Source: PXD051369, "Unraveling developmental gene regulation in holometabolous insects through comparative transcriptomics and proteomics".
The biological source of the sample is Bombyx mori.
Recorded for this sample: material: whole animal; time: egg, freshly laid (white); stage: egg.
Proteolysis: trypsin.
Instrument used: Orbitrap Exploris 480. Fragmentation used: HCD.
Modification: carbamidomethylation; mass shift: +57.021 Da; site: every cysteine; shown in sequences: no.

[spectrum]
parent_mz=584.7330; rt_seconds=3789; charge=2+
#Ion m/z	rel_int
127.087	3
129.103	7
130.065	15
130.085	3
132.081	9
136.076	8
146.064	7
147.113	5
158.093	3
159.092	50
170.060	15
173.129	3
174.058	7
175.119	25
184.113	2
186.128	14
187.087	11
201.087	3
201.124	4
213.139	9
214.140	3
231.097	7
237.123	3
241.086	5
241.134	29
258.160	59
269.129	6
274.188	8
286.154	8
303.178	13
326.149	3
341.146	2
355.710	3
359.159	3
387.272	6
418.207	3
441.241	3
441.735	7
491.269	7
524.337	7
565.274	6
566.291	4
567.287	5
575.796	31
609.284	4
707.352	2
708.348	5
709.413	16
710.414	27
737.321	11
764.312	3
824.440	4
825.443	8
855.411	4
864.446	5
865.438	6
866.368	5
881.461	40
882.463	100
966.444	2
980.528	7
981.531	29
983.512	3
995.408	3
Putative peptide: (ac)-MEEGDFDQR, probability 0.90
Chemical formula: C47H69N13O20S
Taxon: Bombyx mori
Order not fixed by the main ion series: G4-D5
Peak identities: 175.119 y1, 303.178 y2, 418.207 y3, 565.274 y4, 737.321 y6, 866.368 y7, 995.408 y8, 174.058 b1, 158.093 y1-NH3, 286.154 y2-NH3, 146.064 a1